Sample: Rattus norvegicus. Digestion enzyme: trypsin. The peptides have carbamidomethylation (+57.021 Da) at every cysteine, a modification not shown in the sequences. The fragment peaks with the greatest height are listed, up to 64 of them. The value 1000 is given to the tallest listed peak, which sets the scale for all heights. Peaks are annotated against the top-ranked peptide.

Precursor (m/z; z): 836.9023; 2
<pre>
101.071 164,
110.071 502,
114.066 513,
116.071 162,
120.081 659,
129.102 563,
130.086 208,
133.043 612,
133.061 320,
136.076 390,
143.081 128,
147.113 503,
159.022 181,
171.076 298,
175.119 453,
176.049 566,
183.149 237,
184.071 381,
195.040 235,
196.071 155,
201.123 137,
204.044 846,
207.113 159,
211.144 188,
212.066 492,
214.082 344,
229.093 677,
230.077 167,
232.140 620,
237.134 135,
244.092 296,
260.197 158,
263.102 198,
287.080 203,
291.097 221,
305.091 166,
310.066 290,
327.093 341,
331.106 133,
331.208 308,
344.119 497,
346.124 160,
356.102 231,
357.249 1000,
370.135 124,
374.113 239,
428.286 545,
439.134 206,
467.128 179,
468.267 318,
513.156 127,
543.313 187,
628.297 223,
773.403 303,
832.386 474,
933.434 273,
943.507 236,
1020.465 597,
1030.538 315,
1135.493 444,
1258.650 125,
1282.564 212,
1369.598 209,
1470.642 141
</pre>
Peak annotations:
147.11 → y1
260.20 → y2
357.25 → y3
428.29 → y4
543.31 → y5
773.40 → y7
943.51 → y9
1030.54 → y10
1258.65 → y12
229.09 → b2
344.12 → b3
129.10 → y1-H2O
130.09 → y1-NH3
212.07 → b2-NH3
327.09 → b3-NH3
513.16 → b5-NH3
346.12 → TED internal
Best hit: NNDADLSGITEDAPLK
How sure: confident, 99%
Calculated mass: 1671.7952 Da
Error: -3.1 ppm
Cleavages seen: 11 of 15
Protein's organism: Rattus norvegicus
Measured neutral mass: 1671.790 Da
Termini: one end was not made by the enzyme
Order taken from the database: D5-L6, G8-I9, T10-E11